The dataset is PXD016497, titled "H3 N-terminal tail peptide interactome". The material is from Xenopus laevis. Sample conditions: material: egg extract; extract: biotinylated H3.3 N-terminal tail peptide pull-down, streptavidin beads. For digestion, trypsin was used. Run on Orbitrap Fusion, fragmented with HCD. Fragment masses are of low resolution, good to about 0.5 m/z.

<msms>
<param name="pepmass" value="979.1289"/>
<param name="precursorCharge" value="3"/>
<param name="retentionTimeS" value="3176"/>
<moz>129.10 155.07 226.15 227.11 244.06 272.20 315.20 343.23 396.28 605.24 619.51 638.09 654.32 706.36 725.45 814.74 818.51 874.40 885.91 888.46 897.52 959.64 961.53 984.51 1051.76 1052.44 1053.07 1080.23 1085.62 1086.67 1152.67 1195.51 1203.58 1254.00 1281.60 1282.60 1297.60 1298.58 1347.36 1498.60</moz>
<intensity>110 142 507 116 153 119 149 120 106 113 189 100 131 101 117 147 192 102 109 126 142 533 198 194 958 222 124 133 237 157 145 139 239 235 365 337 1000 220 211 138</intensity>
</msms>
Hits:
1. ATAVSTTSDPSPWHSEPVTSTAAFASSSR (confidence 90%)
PTMs: none
Elemental formula: C125H191N35O47
Theoretical neutral mass: 2934.3632 Da
Mass error: +0.6 ppm
Intensity explained: 52%
Species: Xenopus laevis
Precursor neutral mass: 2934.365 Da
Residues the ladder does not order: A1-A3, S8-D9, P10-S11, P12-E16, P17-V18, T21-A22, F24-R29
Peak annotations: b2-H2O at 155.07, b3-H2O at 226.15, b3 at 244.06, a4 at 315.20, b4 at 343.23, y6 at 654.32, y7 at 725.45, y9 at 897.52, y18++ at 959.64, y10 at 984.51, y20++ at 1051.76, y11 at 1085.62, y11 isotope at 1086.67, y22++ at 1152.67, y24++ at 1254.00, y13 at 1281.60, y13 isotope at 1282.60